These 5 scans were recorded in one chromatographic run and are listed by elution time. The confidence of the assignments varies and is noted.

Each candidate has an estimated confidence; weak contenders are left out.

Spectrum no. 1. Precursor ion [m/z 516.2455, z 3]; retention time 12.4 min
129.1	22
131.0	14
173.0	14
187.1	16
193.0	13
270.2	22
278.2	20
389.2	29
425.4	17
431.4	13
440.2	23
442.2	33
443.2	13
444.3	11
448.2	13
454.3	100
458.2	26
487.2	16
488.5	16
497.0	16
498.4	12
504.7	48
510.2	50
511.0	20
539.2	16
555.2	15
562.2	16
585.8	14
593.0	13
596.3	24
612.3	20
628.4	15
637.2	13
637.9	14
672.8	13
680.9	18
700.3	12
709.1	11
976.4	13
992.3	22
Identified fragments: nothing assigned
Proposed sequence: not identified

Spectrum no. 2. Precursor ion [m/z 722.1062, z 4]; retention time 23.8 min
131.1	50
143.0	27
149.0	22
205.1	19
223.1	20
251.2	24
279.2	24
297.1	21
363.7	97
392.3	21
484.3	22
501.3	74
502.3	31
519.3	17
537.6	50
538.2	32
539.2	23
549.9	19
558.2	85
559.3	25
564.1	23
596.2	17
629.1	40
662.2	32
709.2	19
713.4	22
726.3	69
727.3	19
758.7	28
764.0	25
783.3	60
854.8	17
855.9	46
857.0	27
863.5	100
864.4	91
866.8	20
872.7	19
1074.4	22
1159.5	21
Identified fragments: 143.0: a2, 251.2: y5²⁺, 363.7: y8²⁺, 392.3: y9²⁺, 484.3: y11²⁺, 501.3: y5, 502.3: y5 M+1, 558.2: y6, 559.3: y6 M+1, 596.2: b7, 629.1: y7, 709.2: y8-NH3, 713.4: y16²⁺, 726.3: y8, 727.3: y8 M+1, 764.0: y26³⁺, 783.3: y9, 855.9: y19²⁺, 863.5: b10
Proposed sequence: GLTGPIGPP(ox)GP(ox)AGAP(ox)GDKGESGPSGPAGPTGAR, 20% / GLTGPIGP(ox)P(ox)GPAGAP(ox)GDKGESGPSGPAGPTGAR, 15%

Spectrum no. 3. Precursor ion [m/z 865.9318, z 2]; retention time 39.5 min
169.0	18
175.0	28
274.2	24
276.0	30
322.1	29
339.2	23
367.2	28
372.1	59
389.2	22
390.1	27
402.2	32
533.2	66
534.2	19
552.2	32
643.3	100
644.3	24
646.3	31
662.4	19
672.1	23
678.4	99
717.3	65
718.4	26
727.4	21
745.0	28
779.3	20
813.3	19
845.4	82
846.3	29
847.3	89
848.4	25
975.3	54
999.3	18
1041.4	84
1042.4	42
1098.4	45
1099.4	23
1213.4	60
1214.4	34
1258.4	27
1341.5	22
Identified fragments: 175.0: y1, 274.2: y2, 372.1: b3-H2O, 390.1: b3, 402.2: y3, 533.2: y4, 534.2: y4 M+1, 646.3: y5, 672.1: b6-H2O, 717.3: y6, 718.4: y6 M+1, 745.0: y13²⁺, 845.4: y7, 846.3: y7 M+1, 1041.4: y9, 1042.4: y9 M+1, 1098.4: y10, 1099.4: y10 M+1, 1213.4: y11, 1214.4: y11 M+1
Proposed sequence: EIM(ox)QN(deam)GPVQAIMQVR, 90%
Molecular formula: C72H123N21O24S2; Calculated mass: 1729.8491 Da; Mass error: -0.0 ppm; Share of listed intensity explained: 53%

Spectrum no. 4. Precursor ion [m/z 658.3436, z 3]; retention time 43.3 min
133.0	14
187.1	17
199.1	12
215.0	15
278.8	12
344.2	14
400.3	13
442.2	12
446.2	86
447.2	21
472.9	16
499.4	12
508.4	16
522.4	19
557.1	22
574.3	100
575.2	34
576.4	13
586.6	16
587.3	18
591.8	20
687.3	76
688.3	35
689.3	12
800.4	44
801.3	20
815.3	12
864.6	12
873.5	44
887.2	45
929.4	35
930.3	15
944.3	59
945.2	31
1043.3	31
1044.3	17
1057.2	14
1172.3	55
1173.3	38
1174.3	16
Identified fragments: nothing assigned
Proposed sequence: unknown

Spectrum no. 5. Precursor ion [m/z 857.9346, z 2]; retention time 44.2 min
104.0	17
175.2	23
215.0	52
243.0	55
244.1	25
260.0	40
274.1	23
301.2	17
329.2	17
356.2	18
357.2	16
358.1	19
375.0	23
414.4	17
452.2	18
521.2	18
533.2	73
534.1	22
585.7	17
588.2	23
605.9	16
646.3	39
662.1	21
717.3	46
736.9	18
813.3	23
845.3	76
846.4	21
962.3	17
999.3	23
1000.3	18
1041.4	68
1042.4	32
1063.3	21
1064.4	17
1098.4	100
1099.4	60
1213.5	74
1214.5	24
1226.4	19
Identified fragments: 104.0: imm. M, 175.2: y1, 215.0: a2, 243.0: b2, 274.1: y2, 356.2: b3-H2O, 521.2: y9²⁺, 533.2: y4, 534.1: y4 M+1, 646.3: y5, 717.3: y6, 736.9: y13²⁺, 845.3: y7, 846.4: y7 M+1, 1041.4: y9, 1042.4: y9 M+1, 1098.4: y10, 1099.4: y10 M+1, 1213.5: y11, 1214.5: y11 M+1
Proposed sequence: EIMQN(deam)GPVQAIMQVR, 98%
Molecular formula: C72H123N21O23S2; Calculated mass: 1713.8542 Da; Mass error: +0.3 ppm; Share of listed intensity explained: 68%

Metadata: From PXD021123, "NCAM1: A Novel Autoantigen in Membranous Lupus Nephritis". Source organism: Homo sapiens. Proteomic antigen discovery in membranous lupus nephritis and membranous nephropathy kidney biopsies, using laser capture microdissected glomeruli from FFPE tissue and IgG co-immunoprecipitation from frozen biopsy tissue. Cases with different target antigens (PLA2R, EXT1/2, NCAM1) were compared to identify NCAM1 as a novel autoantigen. Sample conditions: material: frozen kidney biopsy tissue; extract: IgG co-immunoprecipitation (protein G beads). Digest: trypsin. Mass spectrometer Orbitrap Fusion Lumos, fragmentation HCD. MS2 resolution: low (0.5 m/z tolerance).